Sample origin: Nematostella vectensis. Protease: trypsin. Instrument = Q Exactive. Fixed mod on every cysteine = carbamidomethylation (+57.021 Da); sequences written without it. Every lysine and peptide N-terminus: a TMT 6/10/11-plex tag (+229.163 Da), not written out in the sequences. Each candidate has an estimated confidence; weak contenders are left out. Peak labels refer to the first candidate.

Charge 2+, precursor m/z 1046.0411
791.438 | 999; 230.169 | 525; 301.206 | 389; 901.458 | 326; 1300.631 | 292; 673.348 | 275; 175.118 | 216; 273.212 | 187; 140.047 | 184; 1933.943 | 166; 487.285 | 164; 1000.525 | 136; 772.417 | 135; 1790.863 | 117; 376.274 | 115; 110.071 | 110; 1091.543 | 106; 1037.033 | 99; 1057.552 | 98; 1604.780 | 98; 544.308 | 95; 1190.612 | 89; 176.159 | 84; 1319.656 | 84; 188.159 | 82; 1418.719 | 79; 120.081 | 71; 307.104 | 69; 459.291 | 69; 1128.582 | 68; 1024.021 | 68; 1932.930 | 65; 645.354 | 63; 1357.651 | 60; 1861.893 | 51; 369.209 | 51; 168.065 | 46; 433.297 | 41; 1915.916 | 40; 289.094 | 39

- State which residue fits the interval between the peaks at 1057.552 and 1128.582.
  The spacing comes out at 71.030. That corresponds to alanine (A), residue mass 71.037.

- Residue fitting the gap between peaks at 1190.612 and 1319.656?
  The observed gap, 129.044, agrees with the residue mass of glutamate (E), 129.043.

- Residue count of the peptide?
  The peptide has 18 residues.

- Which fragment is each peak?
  {"y1": 175.118, "y7": 791.438, "y11": 1091.543, "y12": 1190.612, "y13": 1319.656, "y14": 1418.719, "y16": 1604.780, "y17": 1790.863, "b1": 301.206, "b2": 487.285, "b3": 544.308, "b4": 673.348, "b5": 772.417, "b6": 901.458, "b7": 1000.525, "b8": 1057.552, "b9": 1128.582, "b11": 1300.631, "b12": 1357.651, "a1": 273.212, "a2": 459.291, "a4": 645.354, "precursor-H2O++": 1037.033, "int(GPTL)": 369.209, "imm(F)": 120.081, "intact tag": 230.169}

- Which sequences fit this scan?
  AWGEVEVGAGDGPTLTFR (0.99)